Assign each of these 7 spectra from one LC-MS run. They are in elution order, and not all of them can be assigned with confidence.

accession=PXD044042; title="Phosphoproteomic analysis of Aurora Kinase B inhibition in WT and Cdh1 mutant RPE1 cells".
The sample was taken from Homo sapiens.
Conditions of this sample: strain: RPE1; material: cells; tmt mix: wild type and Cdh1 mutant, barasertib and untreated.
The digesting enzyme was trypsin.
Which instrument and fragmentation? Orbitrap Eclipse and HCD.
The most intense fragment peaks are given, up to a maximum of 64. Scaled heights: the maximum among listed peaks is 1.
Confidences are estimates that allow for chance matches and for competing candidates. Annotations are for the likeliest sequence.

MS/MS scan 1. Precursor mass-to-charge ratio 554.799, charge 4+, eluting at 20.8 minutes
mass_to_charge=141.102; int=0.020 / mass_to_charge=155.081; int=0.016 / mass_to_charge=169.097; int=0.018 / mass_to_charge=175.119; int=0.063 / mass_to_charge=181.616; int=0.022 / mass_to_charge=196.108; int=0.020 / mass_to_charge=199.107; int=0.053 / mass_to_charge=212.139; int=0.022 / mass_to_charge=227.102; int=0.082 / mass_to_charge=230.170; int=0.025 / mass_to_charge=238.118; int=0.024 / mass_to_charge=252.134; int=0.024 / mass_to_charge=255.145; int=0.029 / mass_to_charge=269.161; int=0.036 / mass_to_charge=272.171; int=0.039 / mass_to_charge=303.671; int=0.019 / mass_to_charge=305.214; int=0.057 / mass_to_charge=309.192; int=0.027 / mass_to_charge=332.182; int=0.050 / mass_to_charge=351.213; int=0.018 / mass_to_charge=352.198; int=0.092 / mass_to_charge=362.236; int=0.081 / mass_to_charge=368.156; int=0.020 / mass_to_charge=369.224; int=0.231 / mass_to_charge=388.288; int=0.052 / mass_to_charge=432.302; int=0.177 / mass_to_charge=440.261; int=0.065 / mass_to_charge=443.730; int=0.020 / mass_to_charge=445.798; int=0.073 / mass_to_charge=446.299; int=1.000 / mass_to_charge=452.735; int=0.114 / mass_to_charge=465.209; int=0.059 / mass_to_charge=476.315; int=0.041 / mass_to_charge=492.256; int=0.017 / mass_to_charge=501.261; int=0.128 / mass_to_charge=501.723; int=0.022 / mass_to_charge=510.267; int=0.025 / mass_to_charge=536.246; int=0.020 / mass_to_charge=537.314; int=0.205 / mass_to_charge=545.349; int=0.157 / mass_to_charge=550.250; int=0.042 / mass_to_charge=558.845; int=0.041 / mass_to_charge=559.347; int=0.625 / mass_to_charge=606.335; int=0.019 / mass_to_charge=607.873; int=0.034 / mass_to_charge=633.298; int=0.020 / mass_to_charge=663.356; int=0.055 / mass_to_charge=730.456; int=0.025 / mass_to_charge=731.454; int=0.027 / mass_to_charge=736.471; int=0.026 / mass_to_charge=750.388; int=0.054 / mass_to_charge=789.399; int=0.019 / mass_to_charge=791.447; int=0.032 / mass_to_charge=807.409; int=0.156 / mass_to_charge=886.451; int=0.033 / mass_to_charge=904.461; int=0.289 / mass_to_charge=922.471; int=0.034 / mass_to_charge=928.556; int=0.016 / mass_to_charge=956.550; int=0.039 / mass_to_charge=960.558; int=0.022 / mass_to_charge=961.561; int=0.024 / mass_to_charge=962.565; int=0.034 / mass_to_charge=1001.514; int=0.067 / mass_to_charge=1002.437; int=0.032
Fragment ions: 175.119 y1 +R; 272.171 y2 +P; 369.224 y3 +P; 440.261 y4 +A; 537.314 y5 +P; 269.161 y5^2; 1002.437 y10; 501.723 y10^2; 550.250 y11^2 +P; 362.236 b1 +[TMTpro]-G; 446.299 b3^2 +PK[TMTpro]; 559.347 b5^2 +PE; 607.873 b6^2 +P; 255.145 y2-NH3; 351.213 y3-H2O; 352.198 y3-NH3; 606.335 y6-H3PO4; 303.671 y6-H3PO4^2; 663.356 y7-H3PO4; 332.182 y7-H3PO4^2; 750.388 y8-H3PO4; 807.409 y9-H3PO4; 904.461 y10-H3PO4; 452.735 y10-H3PO4^2; 1001.514 y11-H3PO4; 501.261 y11-H3PO4^2; 791.447 b11-H3PO4^2; 141.102 PA-CO internal; 155.081 PG internal; 169.097 PA internal; 199.107 PE-CO internal; 227.102 PE internal; 252.134 PPG internal; 305.214 cleaved tag
Peptide call: [TMTpro]-GPK[TMTpro]PEPPGSGS[Phospho]PAPPR
Confidence in the match: confident
Runners-up: nothing close
Modifications: a TMTpro tag on the N-terminus, a TMTpro tag on K3 and phosphorylation on S11 | Source protein: G patch domain-containing protein 8 (GPATCH8, Q9UKJ3) | Species: Homo sapiens | Neutral mass: 2215.167 Da

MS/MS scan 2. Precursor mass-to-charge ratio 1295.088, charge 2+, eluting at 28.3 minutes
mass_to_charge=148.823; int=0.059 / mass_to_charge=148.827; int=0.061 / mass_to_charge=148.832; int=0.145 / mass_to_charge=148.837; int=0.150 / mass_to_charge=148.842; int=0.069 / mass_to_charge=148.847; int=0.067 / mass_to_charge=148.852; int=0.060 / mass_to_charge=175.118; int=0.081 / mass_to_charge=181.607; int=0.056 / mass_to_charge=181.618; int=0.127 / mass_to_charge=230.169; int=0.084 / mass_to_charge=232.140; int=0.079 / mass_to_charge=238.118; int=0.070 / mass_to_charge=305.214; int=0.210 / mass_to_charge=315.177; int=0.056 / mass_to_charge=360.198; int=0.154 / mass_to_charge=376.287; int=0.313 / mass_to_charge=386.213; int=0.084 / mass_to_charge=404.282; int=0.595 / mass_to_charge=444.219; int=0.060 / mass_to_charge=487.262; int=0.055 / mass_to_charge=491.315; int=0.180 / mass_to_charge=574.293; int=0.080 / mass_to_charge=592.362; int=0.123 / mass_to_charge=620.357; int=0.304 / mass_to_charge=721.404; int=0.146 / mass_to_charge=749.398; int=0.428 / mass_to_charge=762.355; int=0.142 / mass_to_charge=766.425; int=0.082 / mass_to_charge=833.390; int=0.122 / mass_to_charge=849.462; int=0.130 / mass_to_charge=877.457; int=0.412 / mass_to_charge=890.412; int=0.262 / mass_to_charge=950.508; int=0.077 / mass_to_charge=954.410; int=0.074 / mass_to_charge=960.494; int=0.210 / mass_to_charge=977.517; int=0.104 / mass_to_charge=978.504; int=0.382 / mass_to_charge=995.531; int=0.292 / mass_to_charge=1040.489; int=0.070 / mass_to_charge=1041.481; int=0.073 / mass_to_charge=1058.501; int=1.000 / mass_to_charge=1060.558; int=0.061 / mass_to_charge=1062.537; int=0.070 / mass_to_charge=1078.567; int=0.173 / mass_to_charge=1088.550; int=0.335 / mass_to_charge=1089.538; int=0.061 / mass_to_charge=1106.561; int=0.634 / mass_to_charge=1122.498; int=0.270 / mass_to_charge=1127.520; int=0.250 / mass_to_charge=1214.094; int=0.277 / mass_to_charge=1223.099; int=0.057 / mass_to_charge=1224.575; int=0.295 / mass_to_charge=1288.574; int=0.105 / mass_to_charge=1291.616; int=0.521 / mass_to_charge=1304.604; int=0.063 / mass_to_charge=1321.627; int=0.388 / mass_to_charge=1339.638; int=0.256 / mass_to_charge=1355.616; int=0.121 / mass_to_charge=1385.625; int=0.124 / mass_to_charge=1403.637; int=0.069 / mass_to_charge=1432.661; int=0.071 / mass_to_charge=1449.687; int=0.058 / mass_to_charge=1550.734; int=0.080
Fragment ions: 175.118 y1 +R; 232.140 y2 +G; 954.410 y10; 1122.498 y12 +PA; 404.282 b1 +[TMTpro]-V; 491.315 b2 +S; 620.357 b3 +E; 749.398 b4 +E; 877.457 b5 +Q; 978.504 b6 +T; 1106.561 b7 +Q; 315.177 y3-CH4SO; 386.213 y4-CH4SO; 487.262 y5-CH4SO; 574.293 y6-CH4SO; 762.355 y8-CH4SO; 833.390 y9-CH4SO; 890.412 y10-CH4SO; 1058.501 y12-CH4SO; 1288.574 y14-H3PO4; 1385.625 y15-H3PO4; 960.494 b6-H2O; 1088.550 b7-H2O; 1089.538 b7-NH3; 376.287 a1; 592.362 a3; 721.404 a4; 849.462 a5; 950.508 a6; 1078.567 a7; 305.214 cleaved tag
Peptide call: [TMTpro]-VSEEQTQPPS[Phospho]PAGAGMSTAM[Oxidation]GR
Confidence in the match: possible
Runners-up: [TMTpro]-VSEEQTQPPS[Phospho]PAGAGM[Oxidation]STAMGR, possible
The fragments leave the site open.
Source protein: Gamma-interferon-inducible protein 16 (IFI16, Q16666) | Species: Homo sapiens | Neutral mass: 2588.161 Da

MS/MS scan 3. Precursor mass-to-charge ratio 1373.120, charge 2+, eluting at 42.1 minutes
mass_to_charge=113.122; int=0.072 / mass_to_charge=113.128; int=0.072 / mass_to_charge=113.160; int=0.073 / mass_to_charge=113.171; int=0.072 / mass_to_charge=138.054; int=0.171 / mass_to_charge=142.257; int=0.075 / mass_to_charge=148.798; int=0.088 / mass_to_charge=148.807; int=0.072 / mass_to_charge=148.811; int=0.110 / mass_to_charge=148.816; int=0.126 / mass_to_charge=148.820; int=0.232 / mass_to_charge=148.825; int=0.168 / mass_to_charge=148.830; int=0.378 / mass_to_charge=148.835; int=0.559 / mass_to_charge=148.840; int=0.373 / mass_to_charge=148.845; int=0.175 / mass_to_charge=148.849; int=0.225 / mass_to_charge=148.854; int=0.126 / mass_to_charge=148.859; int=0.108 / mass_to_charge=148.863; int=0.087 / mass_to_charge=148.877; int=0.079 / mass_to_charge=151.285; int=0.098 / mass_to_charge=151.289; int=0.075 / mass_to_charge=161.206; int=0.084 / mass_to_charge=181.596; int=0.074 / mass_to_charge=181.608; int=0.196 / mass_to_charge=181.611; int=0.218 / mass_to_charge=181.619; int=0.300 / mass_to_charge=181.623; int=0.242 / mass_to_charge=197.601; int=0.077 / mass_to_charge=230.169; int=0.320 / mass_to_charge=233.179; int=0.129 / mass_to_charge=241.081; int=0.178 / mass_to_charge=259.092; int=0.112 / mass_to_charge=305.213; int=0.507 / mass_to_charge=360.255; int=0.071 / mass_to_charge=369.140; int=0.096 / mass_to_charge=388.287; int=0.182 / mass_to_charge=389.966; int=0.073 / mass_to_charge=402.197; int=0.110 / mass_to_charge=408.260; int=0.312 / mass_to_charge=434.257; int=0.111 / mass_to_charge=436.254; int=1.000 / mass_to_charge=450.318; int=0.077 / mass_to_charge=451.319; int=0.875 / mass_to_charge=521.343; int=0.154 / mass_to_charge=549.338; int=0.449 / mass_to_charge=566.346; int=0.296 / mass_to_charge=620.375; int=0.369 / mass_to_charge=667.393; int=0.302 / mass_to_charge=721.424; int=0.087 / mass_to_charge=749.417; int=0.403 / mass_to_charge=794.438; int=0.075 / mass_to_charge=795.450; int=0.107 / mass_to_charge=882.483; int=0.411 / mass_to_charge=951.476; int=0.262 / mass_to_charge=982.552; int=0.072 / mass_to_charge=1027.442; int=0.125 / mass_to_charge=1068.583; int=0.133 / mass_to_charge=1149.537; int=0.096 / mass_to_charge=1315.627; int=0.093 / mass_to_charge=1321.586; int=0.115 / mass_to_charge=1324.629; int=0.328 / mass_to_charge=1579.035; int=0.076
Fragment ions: 451.319 y1 +K[TMTpro]; 566.346 y2 +D; 667.393 y3 +T; 795.450 y4 +Q; 882.483 y5 +S; 1068.583 y7 +SV; 436.254 b1 +[TMTpro]-M; 549.338 b2 +L; 620.375 b3 +A; 749.417 b4 +E; 951.476 b6 +SD; 1149.537 b8-H3PO4; 1321.586 b10-H3PO4; 408.260 a1; 521.343 a2; 721.424 a4; 241.081 EE-H2O internal; 259.092 EE internal; 402.197 SVSQ internal; 305.213 cleaved tag
Peptide call: [TMTpro]-MLAESDES[Phospho]GDEESVSQTDK[TMTpro]
Confidence in the match: probable
Runners-up: nothing close
Modifications: a TMTpro tag on the N-terminus, phosphorylation on S8 and a TMTpro tag on K19 | Source protein: Oxysterol-binding protein 1 (OSBP, P22059) | Species: Homo sapiens | Neutral mass: 2744.225 Da

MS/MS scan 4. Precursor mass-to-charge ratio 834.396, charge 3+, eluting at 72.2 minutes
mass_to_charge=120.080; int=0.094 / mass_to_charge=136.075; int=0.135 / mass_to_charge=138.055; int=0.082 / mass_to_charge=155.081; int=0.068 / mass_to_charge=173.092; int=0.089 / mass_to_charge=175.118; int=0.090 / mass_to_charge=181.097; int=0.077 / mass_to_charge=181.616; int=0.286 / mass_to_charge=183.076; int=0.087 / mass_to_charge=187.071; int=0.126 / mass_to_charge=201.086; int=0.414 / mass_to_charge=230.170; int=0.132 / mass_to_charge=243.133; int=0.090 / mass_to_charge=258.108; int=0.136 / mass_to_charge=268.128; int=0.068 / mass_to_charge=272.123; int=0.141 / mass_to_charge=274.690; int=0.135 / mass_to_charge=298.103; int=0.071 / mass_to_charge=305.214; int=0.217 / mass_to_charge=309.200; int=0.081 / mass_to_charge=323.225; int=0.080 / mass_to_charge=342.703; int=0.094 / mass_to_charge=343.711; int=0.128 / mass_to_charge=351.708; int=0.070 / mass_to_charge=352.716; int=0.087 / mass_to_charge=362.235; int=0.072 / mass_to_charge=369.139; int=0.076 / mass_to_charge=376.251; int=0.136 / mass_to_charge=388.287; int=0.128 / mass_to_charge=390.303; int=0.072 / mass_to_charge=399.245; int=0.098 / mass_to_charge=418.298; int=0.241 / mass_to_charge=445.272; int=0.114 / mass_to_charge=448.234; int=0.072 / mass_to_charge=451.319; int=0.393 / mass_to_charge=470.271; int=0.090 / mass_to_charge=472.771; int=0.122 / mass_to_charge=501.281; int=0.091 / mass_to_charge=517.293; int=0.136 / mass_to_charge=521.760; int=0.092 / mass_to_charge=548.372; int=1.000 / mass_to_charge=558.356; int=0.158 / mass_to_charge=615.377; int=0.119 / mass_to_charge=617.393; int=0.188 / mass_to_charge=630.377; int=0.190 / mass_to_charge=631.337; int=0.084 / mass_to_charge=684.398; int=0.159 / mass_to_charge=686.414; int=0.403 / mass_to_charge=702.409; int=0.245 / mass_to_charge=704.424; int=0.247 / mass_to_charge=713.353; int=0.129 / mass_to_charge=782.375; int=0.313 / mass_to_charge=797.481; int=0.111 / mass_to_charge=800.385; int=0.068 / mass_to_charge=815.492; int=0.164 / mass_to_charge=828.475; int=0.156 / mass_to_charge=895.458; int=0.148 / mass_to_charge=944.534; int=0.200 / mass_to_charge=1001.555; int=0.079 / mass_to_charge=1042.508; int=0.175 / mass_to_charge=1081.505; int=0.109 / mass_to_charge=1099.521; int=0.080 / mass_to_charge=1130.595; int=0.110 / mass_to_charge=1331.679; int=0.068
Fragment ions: 451.319 y1 +K[TMTpro]; 548.372 y2 +P; 274.690 y2^2; 376.251 b1 +[TMTpro]-A; 713.353 b4 +S[Phospho]LG; 800.385 b5 +S; 1042.508 b7 +LE; 617.393 y3-H3PO4; 309.200 y3-H3PO4^2; 704.424 y4-H3PO4; 352.716 y4-H3PO4^2; 445.272 b2-H3PO4; 558.356 b3-H3PO4; 615.377 b4-H3PO4; 702.409 b5-H3PO4; 782.375 b5-H2O; 815.492 b6-H3PO4; 895.458 b6-H2O; 944.534 b7-H3PO4; 1001.555 b8-H3PO4; 1130.595 b9-H3PO4; 173.092 EA-CO internal; 183.076 EA-H2O internal; 187.071 EG internal; 201.086 EA internal; 243.133 LE internal; 258.108 GEA internal; 272.123 AEA internal; 305.214 cleaved tag
Peptide call: [TMTpro]-AS[Phospho]LGSLEGEAEAEASS[Phospho]PK[TMTpro]
Confidence in the match: confident
Runners-up: nothing close
Modifications: a TMTpro tag on the N-terminus, phosphorylation on S2, phosphorylation on S16 and a TMTpro tag on K18 | Source protein: Neuroblast differentiation-associated protein AHNAK (AHNAK, Q09666) | Species: Homo sapiens | Neutral mass: 2500.166 Da

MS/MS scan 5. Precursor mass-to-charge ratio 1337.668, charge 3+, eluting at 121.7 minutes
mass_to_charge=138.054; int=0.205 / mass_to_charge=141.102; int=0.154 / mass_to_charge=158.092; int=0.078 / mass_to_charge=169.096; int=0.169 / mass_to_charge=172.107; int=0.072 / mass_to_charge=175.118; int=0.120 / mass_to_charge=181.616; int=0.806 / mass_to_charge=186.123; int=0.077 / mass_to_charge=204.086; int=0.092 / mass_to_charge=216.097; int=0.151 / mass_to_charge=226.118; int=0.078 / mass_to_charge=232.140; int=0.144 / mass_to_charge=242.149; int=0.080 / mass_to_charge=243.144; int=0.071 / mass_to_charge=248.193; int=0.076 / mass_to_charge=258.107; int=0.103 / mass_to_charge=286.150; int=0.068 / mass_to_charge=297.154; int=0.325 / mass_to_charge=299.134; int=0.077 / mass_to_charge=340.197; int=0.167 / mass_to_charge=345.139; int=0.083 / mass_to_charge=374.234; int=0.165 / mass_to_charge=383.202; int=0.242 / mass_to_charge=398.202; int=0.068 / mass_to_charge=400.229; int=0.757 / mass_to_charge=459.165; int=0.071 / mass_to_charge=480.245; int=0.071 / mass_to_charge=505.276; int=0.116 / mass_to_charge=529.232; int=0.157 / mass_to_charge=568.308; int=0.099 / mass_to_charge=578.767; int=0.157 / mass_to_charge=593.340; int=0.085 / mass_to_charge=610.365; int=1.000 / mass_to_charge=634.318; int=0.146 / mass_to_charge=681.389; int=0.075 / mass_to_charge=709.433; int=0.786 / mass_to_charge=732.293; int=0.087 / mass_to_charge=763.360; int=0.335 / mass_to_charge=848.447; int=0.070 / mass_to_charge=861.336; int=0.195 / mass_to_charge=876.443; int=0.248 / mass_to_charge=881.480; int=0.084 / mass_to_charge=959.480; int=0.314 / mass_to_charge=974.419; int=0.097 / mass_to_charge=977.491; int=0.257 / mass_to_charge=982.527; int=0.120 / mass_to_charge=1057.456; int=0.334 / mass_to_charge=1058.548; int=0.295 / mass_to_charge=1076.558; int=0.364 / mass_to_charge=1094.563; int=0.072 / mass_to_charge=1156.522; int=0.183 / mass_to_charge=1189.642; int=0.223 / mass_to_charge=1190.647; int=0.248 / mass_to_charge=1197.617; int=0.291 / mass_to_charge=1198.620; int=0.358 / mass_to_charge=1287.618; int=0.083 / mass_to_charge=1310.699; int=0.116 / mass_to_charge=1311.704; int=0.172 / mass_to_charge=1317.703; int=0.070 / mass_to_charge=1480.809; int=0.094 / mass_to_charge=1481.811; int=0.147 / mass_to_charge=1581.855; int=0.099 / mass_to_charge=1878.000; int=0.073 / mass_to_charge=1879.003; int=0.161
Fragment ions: 175.118 y1 +R; 232.140 y2 +G; 400.229 y4 +PA; 610.365 y6 +PL; 709.433 y7 +V; 881.480 y9 +GD; 982.527 y10 +T; 1197.617 y12 +SQ; 1310.699 y13 +L; 1480.809 y15 +GL; 1581.855 y16 +T; 1878.000 y19 +PAQ; 732.293 b3 +[TMTpro]-S[Phospho]ME; 861.336 b4 +E; 974.419 b5 +L; 1287.618 b8 +TVI; 158.092 y1-NH3; 286.150 y3-NH3; 383.202 y4-NH3; 593.340 y6-NH3; 505.276 b2-H3PO4; 634.318 b3-H3PO4; 763.360 b4-H3PO4; 876.443 b5-H3PO4; 977.491 b6-H3PO4; 1057.456 b6-H2O; 1076.558 b7-H3PO4; 1156.522 b7-H2O; 1189.642 b8-H3PO4; 1317.703 b9-H3PO4; 141.102 PA-CO internal; 169.096 PA internal; 216.097 SQ internal; 226.118 PAG internal; 242.149 IQ internal; 258.107 QE internal; 297.154 PAQ internal; 345.139 SQE internal; 398.202 PAQT internal; 568.308 PAQTGL internal; 1190.647 b8-H3PO4 isotope; 1198.620 y12 isotope; 1311.704 y13 isotope; 1481.811 y15 isotope; 1879.003 y19 isotope
Peptide call: [TMTpro]-S[Phospho]MEELTVIQC[Carbamidomethyl]TSQELPAQTGLLSQTGDVPLPAGR
Confidence in the match: confident
Runners-up: nothing close
Modifications: a TMTpro tag on the N-terminus, phosphorylation on S1 and carbamidomethylation on C10 | Source protein: Uncharacterized protein FLJ45252 (Q6ZSR9) | Species: Homo sapiens | Neutral mass: 4009.982 Da

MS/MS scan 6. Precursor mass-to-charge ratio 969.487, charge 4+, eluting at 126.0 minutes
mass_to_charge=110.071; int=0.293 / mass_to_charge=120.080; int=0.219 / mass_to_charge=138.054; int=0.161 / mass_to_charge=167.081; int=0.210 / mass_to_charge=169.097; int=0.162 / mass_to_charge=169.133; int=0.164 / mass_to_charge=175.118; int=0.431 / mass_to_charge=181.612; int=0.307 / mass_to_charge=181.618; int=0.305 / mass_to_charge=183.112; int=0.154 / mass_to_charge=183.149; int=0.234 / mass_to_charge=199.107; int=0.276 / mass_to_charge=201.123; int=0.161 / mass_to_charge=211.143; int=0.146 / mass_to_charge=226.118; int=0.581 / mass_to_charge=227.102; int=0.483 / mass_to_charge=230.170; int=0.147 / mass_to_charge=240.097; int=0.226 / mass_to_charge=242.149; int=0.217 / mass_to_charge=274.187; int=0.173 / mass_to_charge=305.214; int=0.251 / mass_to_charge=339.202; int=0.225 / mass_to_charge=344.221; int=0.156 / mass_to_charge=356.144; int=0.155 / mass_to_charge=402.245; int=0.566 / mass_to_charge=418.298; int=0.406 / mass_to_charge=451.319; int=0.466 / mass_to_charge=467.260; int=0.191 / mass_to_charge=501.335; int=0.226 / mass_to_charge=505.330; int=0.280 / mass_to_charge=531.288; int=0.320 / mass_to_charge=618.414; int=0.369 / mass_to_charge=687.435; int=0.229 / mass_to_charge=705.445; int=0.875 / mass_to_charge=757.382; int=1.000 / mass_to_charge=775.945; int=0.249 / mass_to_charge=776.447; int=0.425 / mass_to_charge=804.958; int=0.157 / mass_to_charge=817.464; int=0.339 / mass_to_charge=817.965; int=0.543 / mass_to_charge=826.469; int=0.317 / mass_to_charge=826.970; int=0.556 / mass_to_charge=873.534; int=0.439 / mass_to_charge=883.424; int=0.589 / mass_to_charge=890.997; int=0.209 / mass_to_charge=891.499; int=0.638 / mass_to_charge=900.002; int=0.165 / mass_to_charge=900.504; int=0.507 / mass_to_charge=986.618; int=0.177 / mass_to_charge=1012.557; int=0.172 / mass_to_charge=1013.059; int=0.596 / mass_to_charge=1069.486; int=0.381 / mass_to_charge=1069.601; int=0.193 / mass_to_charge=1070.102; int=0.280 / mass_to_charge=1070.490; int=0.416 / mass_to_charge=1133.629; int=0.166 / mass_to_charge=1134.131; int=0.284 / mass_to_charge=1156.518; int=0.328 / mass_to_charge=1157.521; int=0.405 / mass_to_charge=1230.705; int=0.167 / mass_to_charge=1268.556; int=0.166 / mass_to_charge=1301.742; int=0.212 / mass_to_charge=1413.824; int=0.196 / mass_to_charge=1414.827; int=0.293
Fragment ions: 175.118 y1 +R; 274.187 y2 +V; 402.245 y4 +GA; 531.288 y5 +E; 757.382 y7 +PE; 418.298 b1 +[TMTpro]-L; 505.330 b2 +S; 618.414 b3 +L; 705.445 b4 +S; 873.534 b6 +PA; 986.618 b7 +L; 1413.824 b11; 775.945 b12^2 +H; 826.469 b13^2 +T; 900.002 b14^2 +F; 1012.557 b16^2 +PQ; 883.424 y9-H3PO4; 1069.486 y11-H3PO4; 1156.518 y12-H3PO4; 687.435 b4-H2O; 817.464 b13-H2O^2; 890.997 b14-H2O^2; 169.097 PA internal; 183.112 SL-H2O internal; 199.107 PE-CO internal; 201.123 SL internal; 226.118 PQ internal; 227.102 PE internal; 242.149 LQ internal; 339.202 PQL internal; 356.144 PEE internal; 467.260 PQLQ internal; 110.071 H immonium; 120.080 F immonium; 305.214 cleaved tag; 776.447 b12^2 isotope; 817.965 b13-H2O^2 isotope; 826.970 b13^2 isotope; 1070.490 y11-H3PO4 isotope; 1157.521 y12-H3PO4 isotope; 1414.827 b11 isotope
Peptide call: [TMTpro]-LSLSPALQDALHTFPQLQVEQSGEGS[Phospho]PEEGAVR
Confidence in the match: confident
Runners-up: nothing close
Modifications: a TMTpro tag on the N-terminus and phosphorylation on S26 | Source protein: Proline-rich protein 12 (PRR12, Q9ULL5) | Species: Homo sapiens | Neutral mass: 3873.919 Da

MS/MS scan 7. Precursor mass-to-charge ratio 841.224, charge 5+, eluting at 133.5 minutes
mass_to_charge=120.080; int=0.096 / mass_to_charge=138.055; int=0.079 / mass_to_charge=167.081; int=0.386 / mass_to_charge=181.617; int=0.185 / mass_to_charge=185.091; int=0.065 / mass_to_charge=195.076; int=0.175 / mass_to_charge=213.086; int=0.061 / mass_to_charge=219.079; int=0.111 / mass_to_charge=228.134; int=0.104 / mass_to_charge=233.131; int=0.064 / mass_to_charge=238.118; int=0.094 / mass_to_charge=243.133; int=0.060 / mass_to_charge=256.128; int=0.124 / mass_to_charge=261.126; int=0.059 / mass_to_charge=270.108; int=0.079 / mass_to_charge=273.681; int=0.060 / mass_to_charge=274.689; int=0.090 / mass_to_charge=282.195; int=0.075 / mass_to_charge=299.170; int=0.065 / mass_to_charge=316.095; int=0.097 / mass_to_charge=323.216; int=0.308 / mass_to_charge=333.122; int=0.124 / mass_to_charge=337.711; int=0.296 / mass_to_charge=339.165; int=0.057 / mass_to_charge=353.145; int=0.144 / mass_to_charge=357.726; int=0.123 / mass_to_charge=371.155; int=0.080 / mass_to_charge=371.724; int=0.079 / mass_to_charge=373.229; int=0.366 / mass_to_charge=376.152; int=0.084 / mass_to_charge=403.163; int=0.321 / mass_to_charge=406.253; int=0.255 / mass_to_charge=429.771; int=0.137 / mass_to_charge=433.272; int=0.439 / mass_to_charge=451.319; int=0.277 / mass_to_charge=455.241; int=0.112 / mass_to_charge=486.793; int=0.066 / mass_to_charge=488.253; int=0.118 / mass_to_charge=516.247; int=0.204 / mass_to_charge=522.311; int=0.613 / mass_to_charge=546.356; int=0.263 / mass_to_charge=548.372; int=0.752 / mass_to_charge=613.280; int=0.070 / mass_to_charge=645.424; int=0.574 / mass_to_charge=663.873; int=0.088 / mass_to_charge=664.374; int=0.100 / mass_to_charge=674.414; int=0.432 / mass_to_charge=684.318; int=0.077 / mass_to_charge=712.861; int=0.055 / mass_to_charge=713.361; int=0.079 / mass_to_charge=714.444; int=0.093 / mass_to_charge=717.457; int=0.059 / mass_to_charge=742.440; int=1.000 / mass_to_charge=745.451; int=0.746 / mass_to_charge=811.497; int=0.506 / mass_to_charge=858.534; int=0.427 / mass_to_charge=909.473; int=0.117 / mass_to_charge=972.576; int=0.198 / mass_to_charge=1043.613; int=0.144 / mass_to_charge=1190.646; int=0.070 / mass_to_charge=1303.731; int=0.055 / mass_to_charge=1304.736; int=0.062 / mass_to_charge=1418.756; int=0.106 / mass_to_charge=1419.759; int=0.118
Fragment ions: 451.319 y1 +K[TMTpro]; 548.372 y2 +P; 274.689 y2^2; 645.424 y3 +P; 323.216 y3^2; 909.473 y5 +PS[Phospho]; 455.241 y5^2; 712.861 y10^2; 433.272 b1 +[TMTpro]-Q; 546.356 b2 +L; 674.414 b3 +Q; 745.451 b4 +A; 858.534 b5 +I; 972.576 b6 +N; 1043.613 b7 +A; 1190.646 b8 +M[Oxidation]; 1303.731 b9 +I; 1418.756 b10 +D; 714.444 y4-H3PO4; 357.726 y4-H3PO4^2; 811.497 y5-H3PO4; 406.253 y5-H3PO4^2; 663.873 y10-H3PO4^2; 717.457 a4; 167.081 PS-H2O internal; 185.091 PS internal; 213.086 DP internal; 219.079 AM[Oxidation] internal; 228.134 IN internal; 233.131 M[Oxidation]I-CO internal; 238.118 PSA-H2O internal; 243.133 LE internal; 256.128 PSA internal; 261.126 M[Oxidation]I internal; 270.108 PDG internal; 299.170 AIN internal; 333.122 NAM[Oxidation] internal; 371.155 PDGT internal; 376.152 M[Oxidation]ID internal; 403.163 PSAM[Oxidation] internal; 516.247 PSAM[Oxidation]L internal; 613.280 PDGTLE internal; 120.080 F immonium; 664.374 y10-H3PO4^2 isotope; 713.361 y10^2 isotope; 1304.736 b9 isotope; 1419.759 b10 isotope
Peptide call: [TMTpro]-QLQAINAM[Oxidation]IDPDGTLEALNNMGFPSAM[Oxidation]LPS[Phospho]PPK[TMTpro]
Confidence in the match: probable
Runners-up: nothing close
Modifications: a TMTpro tag on the N-terminus, oxidation on M8, oxidation on M27, phosphorylation on S30 and a TMTpro tag on K33 | Neutral mass: 4201.084 Da